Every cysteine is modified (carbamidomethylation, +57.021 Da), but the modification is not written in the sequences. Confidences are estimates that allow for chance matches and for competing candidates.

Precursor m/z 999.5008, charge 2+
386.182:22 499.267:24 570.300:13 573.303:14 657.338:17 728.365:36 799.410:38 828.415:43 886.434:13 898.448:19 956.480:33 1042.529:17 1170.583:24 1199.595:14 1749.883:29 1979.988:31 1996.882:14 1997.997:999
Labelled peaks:
m/z 573.303: y7
m/z 828.415: y10 +PAS
m/z 956.480: y12 +GA
m/z 1199.595: y15 +SGV
m/z 1749.883: y21
m/z 386.182: b3 +TFH
m/z 499.267: b4 +L
m/z 570.300: b5 +A
m/z 657.338: b6 +S
m/z 728.365: b7 +A
m/z 799.410: b8 +A
m/z 886.434: b9 +S
m/z 1042.529: b11 +GV
m/z 1170.583: b13 +GA
m/z 1997.997: prec
Candidates: {"TFHLASAASGVGAPASGPGSAGK": "99%"}
Modifications: none
Elemental formula: C86H136N26O29
Measured neutral mass: 1996.987 Da
Order not fixed by the main ion series: T1-F2, G10-V11, G12-A13, P14-S16, G17-K23

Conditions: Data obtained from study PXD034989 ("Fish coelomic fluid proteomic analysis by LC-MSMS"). Peptides were generated by digestion with trypsin. Instrument | timsTOF Pro.